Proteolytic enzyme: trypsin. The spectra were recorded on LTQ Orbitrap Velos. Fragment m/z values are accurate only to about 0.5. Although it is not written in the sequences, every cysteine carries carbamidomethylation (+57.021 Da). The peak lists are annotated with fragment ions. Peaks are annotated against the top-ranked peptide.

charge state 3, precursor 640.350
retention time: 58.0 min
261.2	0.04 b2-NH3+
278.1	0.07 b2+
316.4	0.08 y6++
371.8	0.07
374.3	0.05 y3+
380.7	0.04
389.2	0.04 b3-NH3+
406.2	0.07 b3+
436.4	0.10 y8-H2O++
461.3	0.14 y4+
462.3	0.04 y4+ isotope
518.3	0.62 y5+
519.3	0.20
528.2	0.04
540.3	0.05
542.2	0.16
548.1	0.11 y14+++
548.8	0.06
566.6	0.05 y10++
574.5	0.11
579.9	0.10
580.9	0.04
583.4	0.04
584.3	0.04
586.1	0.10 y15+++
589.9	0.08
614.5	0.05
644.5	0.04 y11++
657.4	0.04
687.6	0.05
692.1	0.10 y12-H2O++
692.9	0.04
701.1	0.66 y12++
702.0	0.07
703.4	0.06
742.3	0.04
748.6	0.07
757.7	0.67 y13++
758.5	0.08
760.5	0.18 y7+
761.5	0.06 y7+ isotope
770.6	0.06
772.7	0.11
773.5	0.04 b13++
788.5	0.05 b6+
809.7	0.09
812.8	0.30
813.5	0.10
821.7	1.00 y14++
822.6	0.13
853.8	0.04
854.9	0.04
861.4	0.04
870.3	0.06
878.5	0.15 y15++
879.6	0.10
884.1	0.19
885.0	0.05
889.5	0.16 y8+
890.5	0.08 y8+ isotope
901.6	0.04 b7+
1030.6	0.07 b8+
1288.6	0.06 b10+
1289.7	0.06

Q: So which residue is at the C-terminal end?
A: Arginine (R).

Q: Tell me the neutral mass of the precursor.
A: 1918.028 Da, where the mass equals 3 times (m/z − 1.00728).

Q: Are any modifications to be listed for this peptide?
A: No reportable modification.

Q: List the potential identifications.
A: YNQLLRIEEELGSKAR
ID confidence: 99%

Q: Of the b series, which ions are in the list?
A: b2, b3, b6, b7, b8, b10 and b13.

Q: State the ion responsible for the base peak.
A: mz=821.7; ion=y14++; description=the last 14 residues (QLLRIEEELGSKAR), charge 2+

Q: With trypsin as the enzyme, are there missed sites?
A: The count is 2, after R6 and K14.